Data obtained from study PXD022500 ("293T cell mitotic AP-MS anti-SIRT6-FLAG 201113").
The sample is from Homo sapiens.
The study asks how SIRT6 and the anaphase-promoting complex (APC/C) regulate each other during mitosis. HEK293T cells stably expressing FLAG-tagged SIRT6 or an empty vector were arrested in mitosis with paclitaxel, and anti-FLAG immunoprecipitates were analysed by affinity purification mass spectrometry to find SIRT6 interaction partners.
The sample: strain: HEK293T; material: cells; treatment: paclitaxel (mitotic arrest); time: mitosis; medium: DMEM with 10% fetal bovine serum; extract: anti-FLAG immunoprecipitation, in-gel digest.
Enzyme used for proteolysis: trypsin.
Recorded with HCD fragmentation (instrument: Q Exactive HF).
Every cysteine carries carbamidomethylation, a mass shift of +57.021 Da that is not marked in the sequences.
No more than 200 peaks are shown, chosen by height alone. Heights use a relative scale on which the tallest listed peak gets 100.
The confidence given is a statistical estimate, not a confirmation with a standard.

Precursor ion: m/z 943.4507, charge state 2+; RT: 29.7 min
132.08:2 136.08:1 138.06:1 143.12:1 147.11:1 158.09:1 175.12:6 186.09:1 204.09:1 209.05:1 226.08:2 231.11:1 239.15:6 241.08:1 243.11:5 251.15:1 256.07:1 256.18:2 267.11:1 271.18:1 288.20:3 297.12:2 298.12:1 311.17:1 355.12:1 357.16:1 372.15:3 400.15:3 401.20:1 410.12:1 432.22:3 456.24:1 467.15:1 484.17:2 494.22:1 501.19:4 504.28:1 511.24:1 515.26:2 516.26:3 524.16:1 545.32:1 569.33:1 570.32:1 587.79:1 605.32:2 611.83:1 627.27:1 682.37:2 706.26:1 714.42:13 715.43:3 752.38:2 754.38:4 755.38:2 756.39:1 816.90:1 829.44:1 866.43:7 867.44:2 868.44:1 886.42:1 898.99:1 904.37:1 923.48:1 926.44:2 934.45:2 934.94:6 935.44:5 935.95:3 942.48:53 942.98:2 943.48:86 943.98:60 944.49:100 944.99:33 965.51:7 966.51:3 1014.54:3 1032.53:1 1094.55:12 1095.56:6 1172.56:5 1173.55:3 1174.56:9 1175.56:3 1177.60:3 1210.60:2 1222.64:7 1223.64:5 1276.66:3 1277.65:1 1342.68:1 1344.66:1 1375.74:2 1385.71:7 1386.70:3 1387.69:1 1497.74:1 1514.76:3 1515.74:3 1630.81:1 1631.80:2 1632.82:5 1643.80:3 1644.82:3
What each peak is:
136.08: immonium Y
158.09: y1-NH3
175.12: y1
226.08: b2-NH3
243.11: b2
271.18: y2-NH3
288.20: y2
355.12: b3-NH3
372.15: b3
484.17: b4-NH3
501.19: b4
504.28: y4
605.32: y5
611.83: y10(2+)
752.38: y6
866.43: y7
867.44: y7+i
868.44: y7+2i
886.42: y14(2+)
904.37: b7-NH3
934.45: precursor-H2O(2+)
934.94: precursor-NH3(2+)
935.44: precursor-NH3(2+)+i
965.51: y8
966.51: y8+i
1094.55: y9
1095.56: y9+i
1222.64: y10
1223.64: y10+i
1385.71: y11
1386.70: y11+i
1497.74: y12-NH3
1514.76: y12
1643.80: y13
Best match: NQEEYKEVNFTSELR
ID confidence: 99%
Modified residues: none
Calculated monoisotopic mass: 1884.8854 Da
Precursor mass error: +0.8 ppm
Matched intensity: 20%
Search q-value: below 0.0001
Precursor neutral mass: 1884.887 Da
Residues whose order the peaks leave open: S12-E13